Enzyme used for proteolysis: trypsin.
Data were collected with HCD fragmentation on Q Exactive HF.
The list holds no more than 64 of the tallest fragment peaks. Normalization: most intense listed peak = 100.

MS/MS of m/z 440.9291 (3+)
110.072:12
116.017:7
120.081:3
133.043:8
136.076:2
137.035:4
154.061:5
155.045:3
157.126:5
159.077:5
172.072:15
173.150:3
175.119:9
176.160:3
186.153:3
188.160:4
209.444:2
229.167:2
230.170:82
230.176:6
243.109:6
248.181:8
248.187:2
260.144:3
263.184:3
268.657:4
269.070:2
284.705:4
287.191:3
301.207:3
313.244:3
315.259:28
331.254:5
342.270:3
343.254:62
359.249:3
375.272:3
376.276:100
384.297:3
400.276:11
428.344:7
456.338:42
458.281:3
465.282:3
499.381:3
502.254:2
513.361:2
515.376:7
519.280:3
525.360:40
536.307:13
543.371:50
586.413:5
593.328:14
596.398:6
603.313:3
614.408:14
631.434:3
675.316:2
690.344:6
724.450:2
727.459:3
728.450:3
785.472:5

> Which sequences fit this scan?
(+229.16)-IISANGC(+57.02)K(+229.16)
ID confidence: 0.99
Runners-up: none found

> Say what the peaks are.
376.276 → y1
536.307 → y2
268.657 → y2^2+
593.328 → y3
343.254 → b1
456.338 → b2
543.371 → b3
614.408 → b4
728.450 → b5
785.472 → b6
359.249 → y1-NH3
519.280 → y2-NH3
260.144 → y2-NH3^2+
690.344 → y4-NH3
525.360 → b3-H2O
596.398 → b4-H2O
315.259 → a1
428.344 → a2
515.376 → a3
586.413 → a4
159.077 → internal SA
172.072 → internal NG
243.109 → internal ANG
133.043 → immonium C(cam)
230.170 → whole tag

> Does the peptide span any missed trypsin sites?
None.

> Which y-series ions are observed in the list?
y1, y2 and y3.